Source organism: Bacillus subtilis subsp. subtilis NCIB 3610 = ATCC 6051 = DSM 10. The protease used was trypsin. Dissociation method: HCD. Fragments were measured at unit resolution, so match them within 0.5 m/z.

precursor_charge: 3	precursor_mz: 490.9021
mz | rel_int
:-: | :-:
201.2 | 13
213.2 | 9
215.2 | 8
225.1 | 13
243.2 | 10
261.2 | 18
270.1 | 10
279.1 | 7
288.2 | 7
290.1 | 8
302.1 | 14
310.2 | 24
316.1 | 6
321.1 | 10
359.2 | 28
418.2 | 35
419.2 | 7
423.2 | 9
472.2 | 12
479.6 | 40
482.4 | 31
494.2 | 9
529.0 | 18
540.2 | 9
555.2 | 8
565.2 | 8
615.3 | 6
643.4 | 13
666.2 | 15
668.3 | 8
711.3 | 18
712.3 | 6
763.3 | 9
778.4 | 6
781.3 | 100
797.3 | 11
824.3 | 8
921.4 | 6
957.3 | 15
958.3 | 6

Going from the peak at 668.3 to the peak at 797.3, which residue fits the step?
The distance between the peaks is 129.0, which fits the residue mass of glutamate (E), 129.0.

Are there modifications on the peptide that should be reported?
Yes. Modification list: carbamidomethylation on C6.

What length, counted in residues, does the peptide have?
It contains 13 residues.

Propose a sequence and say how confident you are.
GDELVC(+57.02)ELHPSSK
Assignment confidence: very high, 99%
Alternatives: none

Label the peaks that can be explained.
302.1 (b3), 321.1 (y3), 418.2 (y4), 419.2 (y4 isotope), 472.2 (y12(3+)), 479.6 (y8(2+)), 529.0 (y9(2+)), 555.2 (y5), 668.3 (y6), 797.3 (y7), 957.3 (y8), 958.3 (y8 isotope)

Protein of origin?
Gamma-glutamyl phosphate reductase (proA, P39821), residues 288 to 300.

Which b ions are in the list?
b3.